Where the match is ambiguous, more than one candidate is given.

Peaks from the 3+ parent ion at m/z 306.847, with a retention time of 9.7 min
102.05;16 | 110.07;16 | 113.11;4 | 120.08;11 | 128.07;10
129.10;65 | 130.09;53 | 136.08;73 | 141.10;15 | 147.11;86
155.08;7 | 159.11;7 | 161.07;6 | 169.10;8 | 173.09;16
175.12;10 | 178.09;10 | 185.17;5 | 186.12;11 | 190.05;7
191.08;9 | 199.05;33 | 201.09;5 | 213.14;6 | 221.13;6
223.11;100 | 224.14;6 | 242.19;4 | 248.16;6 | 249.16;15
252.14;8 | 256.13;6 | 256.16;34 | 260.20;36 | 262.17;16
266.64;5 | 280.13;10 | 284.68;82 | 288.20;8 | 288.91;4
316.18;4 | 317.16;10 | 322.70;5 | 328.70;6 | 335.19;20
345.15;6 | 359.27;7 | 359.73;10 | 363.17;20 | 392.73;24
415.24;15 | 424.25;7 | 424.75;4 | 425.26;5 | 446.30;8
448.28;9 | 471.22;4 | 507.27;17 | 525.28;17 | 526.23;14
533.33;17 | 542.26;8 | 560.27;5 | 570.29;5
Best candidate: AEK[Carbamidomethyl]SSVLK (90%)
Modifications: carbamidomethylation on K3
Calculated mass: 917.5182 Da
Protein match: SPARC-like protein 1 (SPARCL1, Q14515)
Location: 68-75
Taxon: Homo sapiens
Measured neutral mass: 917.519 Da
Fragment matches: 102.05 = imm(E) | 129.10 = y1-H2O | 130.09 = y1-NH3 | 147.11 = y1 | 173.09 = a2 | 201.09 = b2 | 242.19 = y2-H2O | 260.20 = y2 | 359.27 = y3 | 359.73 = y6++ | 415.24 = y7-H2O++ | 424.25 = y7++ | 446.30 = y4 | 533.33 = y5 | 542.26 = b5-H2O | 560.27 = b5

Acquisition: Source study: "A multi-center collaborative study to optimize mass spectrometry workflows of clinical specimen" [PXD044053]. Material from Homo sapiens was analysed. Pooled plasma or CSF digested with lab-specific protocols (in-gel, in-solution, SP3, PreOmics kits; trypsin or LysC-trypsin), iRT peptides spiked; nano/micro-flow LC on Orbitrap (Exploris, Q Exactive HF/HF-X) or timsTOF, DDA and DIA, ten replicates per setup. The digest was prepared with trypsin. For these spectra the fragmentation method was HCD.